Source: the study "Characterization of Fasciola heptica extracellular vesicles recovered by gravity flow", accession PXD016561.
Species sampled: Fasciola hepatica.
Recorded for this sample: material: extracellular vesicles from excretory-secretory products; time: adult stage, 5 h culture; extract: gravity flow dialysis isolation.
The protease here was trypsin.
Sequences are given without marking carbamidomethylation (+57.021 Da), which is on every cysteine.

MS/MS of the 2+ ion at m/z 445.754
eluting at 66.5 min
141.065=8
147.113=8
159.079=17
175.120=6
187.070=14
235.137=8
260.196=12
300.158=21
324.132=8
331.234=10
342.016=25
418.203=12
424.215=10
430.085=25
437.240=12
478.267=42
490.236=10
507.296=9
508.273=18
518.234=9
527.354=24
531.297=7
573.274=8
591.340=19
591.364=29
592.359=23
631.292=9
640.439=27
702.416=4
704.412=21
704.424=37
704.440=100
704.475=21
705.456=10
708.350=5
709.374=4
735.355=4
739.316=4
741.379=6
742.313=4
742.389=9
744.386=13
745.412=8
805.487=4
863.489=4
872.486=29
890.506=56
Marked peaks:
147.113 → y1
159.079 → a2
187.070 → b2
260.196 → y2
300.158 → b3
331.234 → y3
437.240 → prec-NH3++
478.267 → y4
527.354 → y5-CH4SO
591.364 → y5
640.439 → y6-CH4SO
704.440 → y6
744.386 → b7
890.506 → prec
Candidate peptides:
1. GELLM[Oxidation]ALK (99%)
Chemical formula: C39H71N9O12S | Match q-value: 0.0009 | Source protein: Synaptotagmin 4 (D915_004300, A0A4E0RUZ6) | Location: 783-790 | Taxon: Fasciola hepatica | Precursor neutral mass: 889.493 Da